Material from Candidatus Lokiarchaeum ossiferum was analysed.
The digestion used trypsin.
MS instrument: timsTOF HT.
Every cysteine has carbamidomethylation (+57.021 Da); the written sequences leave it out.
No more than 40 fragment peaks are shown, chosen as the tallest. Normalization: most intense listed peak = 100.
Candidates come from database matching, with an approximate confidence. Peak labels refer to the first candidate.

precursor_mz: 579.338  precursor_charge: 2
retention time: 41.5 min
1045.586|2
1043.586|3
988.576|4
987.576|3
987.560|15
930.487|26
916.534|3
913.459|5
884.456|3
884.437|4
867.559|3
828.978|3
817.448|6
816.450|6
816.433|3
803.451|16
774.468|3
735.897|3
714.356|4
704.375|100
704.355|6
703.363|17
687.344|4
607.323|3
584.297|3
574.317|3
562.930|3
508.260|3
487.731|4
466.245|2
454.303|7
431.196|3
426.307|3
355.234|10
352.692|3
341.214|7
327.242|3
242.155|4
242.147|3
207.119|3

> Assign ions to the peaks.
y5 607.323, y6 704.375, y6²⁺ 352.692, y7 803.451, y8 916.534, y9 987.560, b3 242.147, b4 355.234, b5 454.303, y6-NH3 687.344, a5 426.307, internal-PMTT 431.196

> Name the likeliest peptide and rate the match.
VAALVPMTTVR, probability 0.99
Likely interfering peptide: ILNIENIEAK, 2+, precursor 578.84. Ions: y5 574.317, y6 703.363, y7 816.450, y8 930.487